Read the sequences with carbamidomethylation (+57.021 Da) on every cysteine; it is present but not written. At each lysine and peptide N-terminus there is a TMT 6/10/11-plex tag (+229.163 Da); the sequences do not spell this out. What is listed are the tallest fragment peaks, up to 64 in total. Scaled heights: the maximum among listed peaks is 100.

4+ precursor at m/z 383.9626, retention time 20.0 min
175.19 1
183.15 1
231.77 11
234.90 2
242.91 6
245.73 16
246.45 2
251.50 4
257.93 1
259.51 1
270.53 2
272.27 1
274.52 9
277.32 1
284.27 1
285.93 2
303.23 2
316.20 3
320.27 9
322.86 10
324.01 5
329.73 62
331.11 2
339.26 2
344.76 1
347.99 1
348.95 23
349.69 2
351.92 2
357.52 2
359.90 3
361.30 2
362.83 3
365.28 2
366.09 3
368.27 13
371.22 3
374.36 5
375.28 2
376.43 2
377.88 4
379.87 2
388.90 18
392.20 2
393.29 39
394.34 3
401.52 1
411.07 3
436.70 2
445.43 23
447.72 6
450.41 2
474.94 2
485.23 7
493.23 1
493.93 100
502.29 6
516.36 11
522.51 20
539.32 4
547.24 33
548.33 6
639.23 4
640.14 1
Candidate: YPGPLHHQAQR
Confidence in the match: almost certain, 99%
Molecular formula: C66[13C]4H106N21[15N]O17; Precursor mass error: +0.1 ppm; Bonds covered: 9 of 10; Stretches of unproven order: Q10-R11
Identified fragments: 245.73 -> b2++ | 303.23 -> y2+ | 320.27 -> y5++ | 322.86 -> b4++ | 329.73 -> y8+++ | 348.95 -> y9+++ | 365.28 -> a1+ | 374.36 -> y3+ | 388.90 -> y6++ | 393.29 -> b1+ | 394.34 -> b1+ M+1 | 445.43 -> y7++ | 493.93 -> y8++ | 502.29 -> y4+ | 516.36 -> b7++ | 522.51 -> y9++ | 547.24 -> b3+ | 548.33 -> b3+ M+1 | 639.23 -> y5+ | 640.14 -> y5+ M+1

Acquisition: The biological material was derived from Mus musculus. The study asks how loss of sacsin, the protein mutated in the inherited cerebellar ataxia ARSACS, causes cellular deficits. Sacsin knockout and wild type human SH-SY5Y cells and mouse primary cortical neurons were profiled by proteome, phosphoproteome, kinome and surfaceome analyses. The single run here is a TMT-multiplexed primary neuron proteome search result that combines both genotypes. The proteins underwent trypsin digestion. Ion dissociation was performed by CID. MS2 resolution: low (0.5 m/z tolerance).